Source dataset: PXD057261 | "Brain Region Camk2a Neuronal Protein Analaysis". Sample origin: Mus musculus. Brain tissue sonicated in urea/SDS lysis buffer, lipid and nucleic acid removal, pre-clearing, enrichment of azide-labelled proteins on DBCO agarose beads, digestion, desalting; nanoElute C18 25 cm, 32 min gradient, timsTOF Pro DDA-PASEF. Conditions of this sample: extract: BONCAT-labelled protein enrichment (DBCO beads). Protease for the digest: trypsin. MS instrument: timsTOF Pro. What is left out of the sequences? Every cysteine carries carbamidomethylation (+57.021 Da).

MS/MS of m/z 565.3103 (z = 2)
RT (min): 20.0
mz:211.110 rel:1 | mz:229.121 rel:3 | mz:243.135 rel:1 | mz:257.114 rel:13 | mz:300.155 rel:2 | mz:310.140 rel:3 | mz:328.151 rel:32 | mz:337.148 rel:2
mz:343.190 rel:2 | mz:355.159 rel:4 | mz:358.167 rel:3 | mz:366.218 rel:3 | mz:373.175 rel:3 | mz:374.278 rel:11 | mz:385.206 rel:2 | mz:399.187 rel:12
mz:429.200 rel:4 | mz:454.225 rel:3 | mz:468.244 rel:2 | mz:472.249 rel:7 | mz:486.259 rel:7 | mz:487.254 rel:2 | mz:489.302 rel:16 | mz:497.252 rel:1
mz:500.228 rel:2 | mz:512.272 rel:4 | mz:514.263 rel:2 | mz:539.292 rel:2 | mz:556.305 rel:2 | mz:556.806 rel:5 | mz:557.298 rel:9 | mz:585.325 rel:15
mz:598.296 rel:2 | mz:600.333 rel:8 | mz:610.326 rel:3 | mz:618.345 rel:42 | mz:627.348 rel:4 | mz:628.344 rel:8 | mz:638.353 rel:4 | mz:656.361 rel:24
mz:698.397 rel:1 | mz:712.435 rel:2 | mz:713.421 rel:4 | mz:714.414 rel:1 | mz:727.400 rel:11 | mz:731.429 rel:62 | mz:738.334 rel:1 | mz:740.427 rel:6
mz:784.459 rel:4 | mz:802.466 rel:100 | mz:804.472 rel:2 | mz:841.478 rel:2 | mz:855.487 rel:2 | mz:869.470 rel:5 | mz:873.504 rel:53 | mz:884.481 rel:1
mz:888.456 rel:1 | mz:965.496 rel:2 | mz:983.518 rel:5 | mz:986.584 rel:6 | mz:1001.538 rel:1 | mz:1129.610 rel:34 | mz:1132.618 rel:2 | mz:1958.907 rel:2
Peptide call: [Formyl]-DLAALEDKVK [85%]
Modifications: formylation on the N-terminus; Elemental formula: C49H84N12O18; Monoisotopic mass: 1128.6027 Da; Mass error: +3.0 ppm; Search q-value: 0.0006; Species: Mus musculus; Neutral mass: 1128.606 Da; Order not shown by the fragments: K8-K10
Fragment matches: a2 = 229.121, internal LE = 243.135, b2 = 257.114, a3 = 300.155, b3-H2O = 310.140, b3 = 328.151, y6^2 = 366.218, y3 = 374.278, internal AALE = 385.206, b4 = 399.187, internal ALED = 429.200, internal LEDK = 486.259, y4 = 489.302, b5 = 512.272, prec-H2O^2 = 556.305, y5-H2O = 600.333, y5 = 618.345, y6-H2O = 713.421, y6 = 731.429, b7-H2O = 738.334, y7-H2O = 784.459, y7 = 802.466, y8-H2O = 855.487, y8 = 873.504, b9-H2O = 965.496, y9 = 986.584, prec = 1129.610